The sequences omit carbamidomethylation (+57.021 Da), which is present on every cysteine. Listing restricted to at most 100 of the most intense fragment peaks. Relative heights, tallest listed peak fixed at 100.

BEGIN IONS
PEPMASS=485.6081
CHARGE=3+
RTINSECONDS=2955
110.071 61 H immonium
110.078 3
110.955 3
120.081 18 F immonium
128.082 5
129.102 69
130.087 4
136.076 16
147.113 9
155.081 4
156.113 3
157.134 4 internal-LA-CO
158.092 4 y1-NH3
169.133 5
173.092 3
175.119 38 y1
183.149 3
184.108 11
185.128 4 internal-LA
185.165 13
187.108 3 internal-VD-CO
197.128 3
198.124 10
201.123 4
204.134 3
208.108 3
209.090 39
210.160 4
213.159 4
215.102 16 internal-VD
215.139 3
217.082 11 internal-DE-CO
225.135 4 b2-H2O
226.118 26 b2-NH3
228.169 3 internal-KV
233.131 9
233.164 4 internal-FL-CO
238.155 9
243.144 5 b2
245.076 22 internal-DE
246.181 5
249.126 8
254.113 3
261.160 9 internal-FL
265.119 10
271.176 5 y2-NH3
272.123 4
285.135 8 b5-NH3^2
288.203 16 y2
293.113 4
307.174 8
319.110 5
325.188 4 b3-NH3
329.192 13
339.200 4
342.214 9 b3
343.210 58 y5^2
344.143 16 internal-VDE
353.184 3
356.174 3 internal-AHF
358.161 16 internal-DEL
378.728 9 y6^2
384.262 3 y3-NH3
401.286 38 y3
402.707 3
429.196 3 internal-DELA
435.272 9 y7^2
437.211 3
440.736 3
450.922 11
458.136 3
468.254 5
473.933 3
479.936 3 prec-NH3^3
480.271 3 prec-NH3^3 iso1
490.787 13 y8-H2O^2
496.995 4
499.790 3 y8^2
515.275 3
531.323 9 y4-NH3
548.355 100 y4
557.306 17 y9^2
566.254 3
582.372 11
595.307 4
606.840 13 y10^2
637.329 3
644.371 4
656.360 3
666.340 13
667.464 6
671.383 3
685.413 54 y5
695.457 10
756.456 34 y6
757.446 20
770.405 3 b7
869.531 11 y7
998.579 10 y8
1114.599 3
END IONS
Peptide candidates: {"NKVDELAHFLLR": "95%"}
Monoisotopic mass: 1453.8041 Da
Mass error: -1.2 ppm
Bond coverage: 10 of 11
Protein match: Melanoma-associated antigen 4 (MAGEA4, P43358)
Location: 112-123
Taxon: Homo sapiens
Neutral mass: 1453.802 Da

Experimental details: Sample organism: Homo sapiens. Fragmentation used: HCD.